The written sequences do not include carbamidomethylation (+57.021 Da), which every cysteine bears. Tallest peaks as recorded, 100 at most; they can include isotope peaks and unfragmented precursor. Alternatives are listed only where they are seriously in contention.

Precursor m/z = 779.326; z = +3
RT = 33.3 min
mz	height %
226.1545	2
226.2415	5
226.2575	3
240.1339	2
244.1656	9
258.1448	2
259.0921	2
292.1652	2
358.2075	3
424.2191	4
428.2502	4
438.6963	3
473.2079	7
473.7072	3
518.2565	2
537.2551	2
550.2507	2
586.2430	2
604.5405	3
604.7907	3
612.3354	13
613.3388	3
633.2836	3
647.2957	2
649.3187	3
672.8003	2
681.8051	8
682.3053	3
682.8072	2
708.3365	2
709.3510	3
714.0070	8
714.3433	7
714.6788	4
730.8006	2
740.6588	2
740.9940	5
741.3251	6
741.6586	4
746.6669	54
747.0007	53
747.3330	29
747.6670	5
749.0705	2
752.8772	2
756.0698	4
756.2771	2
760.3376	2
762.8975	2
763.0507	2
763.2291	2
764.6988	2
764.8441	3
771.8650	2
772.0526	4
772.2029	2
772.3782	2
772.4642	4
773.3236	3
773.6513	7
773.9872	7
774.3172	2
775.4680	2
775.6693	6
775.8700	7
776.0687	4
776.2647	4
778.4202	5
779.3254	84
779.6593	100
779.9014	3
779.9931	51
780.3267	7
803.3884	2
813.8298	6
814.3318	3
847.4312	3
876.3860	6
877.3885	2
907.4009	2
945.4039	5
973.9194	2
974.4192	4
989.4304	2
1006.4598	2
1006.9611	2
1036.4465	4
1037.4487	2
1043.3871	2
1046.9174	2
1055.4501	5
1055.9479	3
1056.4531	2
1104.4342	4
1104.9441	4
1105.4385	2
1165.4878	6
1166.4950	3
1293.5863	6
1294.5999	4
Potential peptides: {"KYEEVEEEEKS[+79.9663]PS[+79.9663]PSPSPK": 0.99}
Calculated mass: 2334.9546 Da
Explained intensity: 79%
Order not fixed by the main ion series: P12-S13, P16-S17, P18-K19
Fragment annotation:
226.1545  y2-H2O
244.1656  y2
258.1448  y5^2
259.0921  EE internal
292.1652  b2
428.2502  y4
438.6963  y8^2
473.2079  y9-H3PO4^2
473.7072  y9-H3PO4^2 iso1
537.2551  y10-H3PO4^2
550.2507  b4
586.2430  y10^2
612.3354  y6
613.3388  y6 iso1
647.2957  b10^2
649.3187  b5
681.8051  b11-H3PO4^2
682.3053  b11-H3PO4^2 iso1
682.8072  b11-H3PO4^2 iso2
730.8006  b11^2
746.6669  prec-H3PO4^3
747.0007  prec-H3PO4^3 iso1
747.3330  prec-H3PO4^3 iso2
747.6670  prec-H3PO4^3 iso3
773.3236  prec-H2O^3
773.6513  prec-NH3^3
773.9872  prec-NH3^3 iso1
774.3172  prec-NH3^3 iso2
779.3254  prec^3
779.6593  prec^3 iso1
779.9931  prec^3 iso2
780.3267  prec^3 iso3
813.8298  b13-H3PO4^2
814.3318  b13-H3PO4^2 iso1
876.3860  y8
877.3885  y8 iso1
907.4009  b7
945.4039  y9-H3PO4
973.9194  y17-H3PO4^2
974.4192  y17-H3PO4^2 iso1
1036.4465  b8
1037.4487  b8 iso1
1043.3871  y9
1055.4501  y18-H3PO4^2
1055.9479  y18-H3PO4^2 iso1
1056.4531  y18-H3PO4^2 iso2
1104.4342  y18^2
1104.9441  y18^2 iso1
1105.4385  y18^2 iso2
1165.4878  b9
1166.4950  b9 iso1
1293.5863  b10
1294.5999  b10 iso1

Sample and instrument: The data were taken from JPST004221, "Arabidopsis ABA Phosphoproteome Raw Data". The sample originates from Arabidopsis thaliana. Conditions of this sample: strain: Col-0; genotype: wild type; material: shoot; treatment: abscisic acid (ABA); dose: 50 µM; time: 90 min; extract: phosphopeptide enrichment (HAMMOC). Protein cleavage by trypsin. Fragmentation was carried out by HCD, with Q Exactive as the instrument.